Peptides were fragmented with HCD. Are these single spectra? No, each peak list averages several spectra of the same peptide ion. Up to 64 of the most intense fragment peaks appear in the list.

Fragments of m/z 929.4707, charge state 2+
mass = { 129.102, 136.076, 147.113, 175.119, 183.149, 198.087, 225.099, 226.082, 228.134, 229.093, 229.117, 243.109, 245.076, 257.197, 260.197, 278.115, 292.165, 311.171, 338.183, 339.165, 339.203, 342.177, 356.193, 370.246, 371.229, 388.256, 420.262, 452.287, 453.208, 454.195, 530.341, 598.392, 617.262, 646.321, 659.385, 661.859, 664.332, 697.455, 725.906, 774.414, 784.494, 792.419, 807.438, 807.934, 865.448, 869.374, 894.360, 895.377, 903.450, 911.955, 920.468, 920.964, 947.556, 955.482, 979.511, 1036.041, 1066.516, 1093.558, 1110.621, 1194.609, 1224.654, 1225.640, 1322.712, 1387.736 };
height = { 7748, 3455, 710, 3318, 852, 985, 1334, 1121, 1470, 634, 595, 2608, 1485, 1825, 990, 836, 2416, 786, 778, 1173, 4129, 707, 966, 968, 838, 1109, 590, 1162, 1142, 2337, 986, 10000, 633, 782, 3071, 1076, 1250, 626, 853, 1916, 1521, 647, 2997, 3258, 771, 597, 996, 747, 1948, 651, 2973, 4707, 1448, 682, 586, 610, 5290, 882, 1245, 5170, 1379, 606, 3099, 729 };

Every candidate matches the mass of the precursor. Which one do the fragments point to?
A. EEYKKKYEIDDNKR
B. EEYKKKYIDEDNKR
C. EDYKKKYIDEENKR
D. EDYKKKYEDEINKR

D
Matched fragment ions of the b and y series: 1 for A, 1 for B, 12 for C and 15 for D.

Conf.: 99%
Identified fragments: 136.076 (imm(Y)); 175.119 (y1+); 228.134 (int IN); 245.076 (b2+); 257.197 (int KK); 292.165 (int YK); 420.262 (int YKK); 530.341 (y4+); 646.321 (b5-H2O+); 659.385 (y5+); 661.859 (y10++); 664.332 (b5+); 725.906 (y11++); 774.414 (y6+); 792.419 (b6+); 807.438 (y12++); 807.934 (y12++ M+1); 903.450 (y7+); 920.468 (p-H2O++); 920.964 (p-NH3++); 955.482 (b7+); 1066.516 (y8+); 1194.609 (y9+); 1322.712 (y10+)